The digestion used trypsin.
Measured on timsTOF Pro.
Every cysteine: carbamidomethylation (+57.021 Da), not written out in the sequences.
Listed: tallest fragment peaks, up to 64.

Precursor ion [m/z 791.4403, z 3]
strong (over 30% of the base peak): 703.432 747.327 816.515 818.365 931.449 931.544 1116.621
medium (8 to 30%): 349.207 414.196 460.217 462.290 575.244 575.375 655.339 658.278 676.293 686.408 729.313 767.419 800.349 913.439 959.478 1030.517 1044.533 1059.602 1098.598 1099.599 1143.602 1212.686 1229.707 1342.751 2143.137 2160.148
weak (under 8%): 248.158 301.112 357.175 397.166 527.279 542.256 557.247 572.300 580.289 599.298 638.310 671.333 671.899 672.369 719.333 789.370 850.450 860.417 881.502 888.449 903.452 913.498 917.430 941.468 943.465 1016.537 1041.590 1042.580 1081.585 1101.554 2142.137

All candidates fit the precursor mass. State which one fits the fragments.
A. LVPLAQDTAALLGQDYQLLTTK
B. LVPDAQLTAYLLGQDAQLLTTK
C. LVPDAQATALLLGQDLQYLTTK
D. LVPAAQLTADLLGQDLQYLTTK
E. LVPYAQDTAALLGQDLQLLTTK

Which one? E, LVPYAQDTAALLGQDLQLLTTK. Matched b and y ions: 6 for A, 6 for B, 4 for C, 4 for D and 17 for E.

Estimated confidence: confident, 99%
Ions assigned:
248.158,y2
349.207,y3
462.290,y4
575.375,y5
703.432,y6
816.515,y7
931.544,y8
1059.602,y9
1116.621,y10
1229.707,y11
671.899,y12++
2160.148,y20
672.369,b6
888.449,b8
959.478,b9
1030.517,b10
1143.602,b11
686.408,y6-NH3
1041.590,y9-H2O
1042.580,y9-NH3
1099.599,y10-NH3
1212.686,y11-NH3
2142.137,y20-H2O
2143.137,y20-NH3
655.339,b6-NH3
941.468,b9-H2O
301.112,GQD internal
357.175,QDL internal
414.196,LGQD internal
460.217,PYAQ internal
575.244,PYAQD internal
676.293,PYAQDT internal